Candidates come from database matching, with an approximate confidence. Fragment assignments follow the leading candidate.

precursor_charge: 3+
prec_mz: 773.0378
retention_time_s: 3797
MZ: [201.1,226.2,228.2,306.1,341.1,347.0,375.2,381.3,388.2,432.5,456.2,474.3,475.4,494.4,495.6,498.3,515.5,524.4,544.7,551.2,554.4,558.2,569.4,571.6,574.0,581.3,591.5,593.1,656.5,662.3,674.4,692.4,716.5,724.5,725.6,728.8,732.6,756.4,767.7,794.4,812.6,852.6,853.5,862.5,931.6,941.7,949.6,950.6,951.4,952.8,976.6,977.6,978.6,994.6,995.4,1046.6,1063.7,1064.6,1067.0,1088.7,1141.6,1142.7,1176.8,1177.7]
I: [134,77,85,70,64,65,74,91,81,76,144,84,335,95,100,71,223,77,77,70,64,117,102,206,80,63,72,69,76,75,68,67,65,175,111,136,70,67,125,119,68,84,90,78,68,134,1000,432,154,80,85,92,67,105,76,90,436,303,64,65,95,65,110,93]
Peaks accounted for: y3 = 381.3, y4 = 494.4, y6 = 724.5, y7 = 852.6, y8 = 949.6, y8^2 = 475.4, y9 = 1063.7, y10 = 1176.8, b2 = 201.1, b7 = 692.4, b10 = 994.6, b11 = 1141.6, b11^2 = 571.6, y8-H2O = 931.6, y9-NH3 = 1046.6, b5-H2O = 474.3, b7-H2O = 674.4, b9-H2O = 862.5, b10-H2O or y18-H2O^2 = 976.6, y8 13C = 950.6, b10 13C = 995.4, y9 13C = 1064.6, b11 13C = 1142.7, y10 13C = 1177.7
Candidate: SLM(ox)GSVTTSNFLNPQDDLSFK
Est. probability: 0.99
Mods: oxidation on M3
Mass error: -1.2 ppm
Explained intensity: 55%
Cleavages seen: 10 of 20
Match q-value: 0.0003
Precursor neutral mass: 2316.092 Da
Residues the ladder does not order: S1-L2, M3-T7, T8-N10, S19-K21

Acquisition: The analysed material came from Arabidopsis thaliana. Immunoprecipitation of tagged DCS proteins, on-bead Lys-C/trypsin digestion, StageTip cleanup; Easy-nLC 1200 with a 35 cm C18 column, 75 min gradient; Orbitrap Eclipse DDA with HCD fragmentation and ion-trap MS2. Recorded for this sample: genotype: DCS4 overexpression (Flag tag); treatment: immunoprecipitation bait DCS4 (Flag tag). The proteins had been digested by trypsin. Fragment ions were generated by HCD. The fragment scans are low resolution (about ±0.5 m/z).